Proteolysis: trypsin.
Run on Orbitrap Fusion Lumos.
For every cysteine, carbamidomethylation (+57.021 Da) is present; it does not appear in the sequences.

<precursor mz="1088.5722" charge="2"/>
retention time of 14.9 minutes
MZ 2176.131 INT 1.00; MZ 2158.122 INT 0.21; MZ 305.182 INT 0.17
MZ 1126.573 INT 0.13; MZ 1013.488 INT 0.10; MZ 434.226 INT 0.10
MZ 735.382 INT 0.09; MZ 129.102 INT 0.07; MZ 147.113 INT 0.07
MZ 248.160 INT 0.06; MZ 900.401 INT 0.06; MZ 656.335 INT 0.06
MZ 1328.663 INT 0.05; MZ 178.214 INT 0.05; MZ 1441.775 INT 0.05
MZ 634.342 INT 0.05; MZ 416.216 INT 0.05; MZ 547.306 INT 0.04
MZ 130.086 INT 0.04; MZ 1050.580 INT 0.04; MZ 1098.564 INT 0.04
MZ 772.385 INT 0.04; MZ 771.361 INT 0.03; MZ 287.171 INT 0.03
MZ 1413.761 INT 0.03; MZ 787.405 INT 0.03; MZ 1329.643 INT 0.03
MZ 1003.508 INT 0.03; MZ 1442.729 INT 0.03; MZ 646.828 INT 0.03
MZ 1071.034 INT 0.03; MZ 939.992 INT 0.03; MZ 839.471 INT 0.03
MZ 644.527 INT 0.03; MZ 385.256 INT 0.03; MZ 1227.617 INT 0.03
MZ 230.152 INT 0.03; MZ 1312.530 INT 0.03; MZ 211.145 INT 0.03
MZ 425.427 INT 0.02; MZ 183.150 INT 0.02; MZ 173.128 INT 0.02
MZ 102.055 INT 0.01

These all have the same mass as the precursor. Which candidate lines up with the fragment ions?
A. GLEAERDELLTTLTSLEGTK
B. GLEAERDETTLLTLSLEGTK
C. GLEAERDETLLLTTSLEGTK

Choose A, GLEAERDELLTTLTSLEGTK.

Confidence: 99%
Identified fragments:
imm E: 102.055
y1-H2O: 129.102
y1-NH3: 130.086
y1: 147.113
y2-H2O: 230.152
y2: 248.160
y3-H2O: 287.171
y3: 305.182
y4-H2O: 416.216
y4: 434.226
y5: 547.306
y6: 634.342
b6: 656.335
y7: 735.382
b7: 771.361
b8: 900.401
y18 2+: 1003.508
b9: 1013.488
y10: 1050.580
b10: 1126.573
b11: 1227.617
b12: 1328.663
prec: 2176.131